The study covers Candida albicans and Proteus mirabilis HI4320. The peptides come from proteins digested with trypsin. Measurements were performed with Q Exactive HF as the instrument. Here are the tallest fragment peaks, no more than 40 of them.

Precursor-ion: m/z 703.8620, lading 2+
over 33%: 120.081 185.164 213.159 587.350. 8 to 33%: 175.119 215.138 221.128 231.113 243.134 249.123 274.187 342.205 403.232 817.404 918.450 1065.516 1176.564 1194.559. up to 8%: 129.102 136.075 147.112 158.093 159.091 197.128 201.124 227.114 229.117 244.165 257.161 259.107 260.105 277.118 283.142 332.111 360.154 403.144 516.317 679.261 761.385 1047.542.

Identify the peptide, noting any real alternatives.
VIEFTDDAIEVR
Estimated probability: 99%

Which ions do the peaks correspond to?
y1 +R (175.119), y2 +V (274.187), y3 +E (403.232), y4 +I (516.317), y5 +A (587.350), y7 +DD (817.404), y8 +T (918.450), y9 +F (1065.516), y10 +E (1194.559), b2 +VI (213.159), b3 +E (342.205), y1-NH3 (158.093), y2-NH3 (257.161), a2 (185.164), internal-EV-CO (201.124), internal-IE-CO (215.138), internal-FT-CO (221.128), internal-EV (229.117), internal-FT-H2O (231.113), internal-IE (243.134), internal-FT (249.123), internal-EF-H2O (259.107), internal-EF (277.118), internal-TDD (332.111), internal-TDDA (403.144), immonium F (120.081)

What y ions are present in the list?
y1, y2, y3, y4, y5, y7, y8, y9 and y10.

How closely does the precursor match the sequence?
Theoretical m/z 703.8617; mass error +0.4 ppm.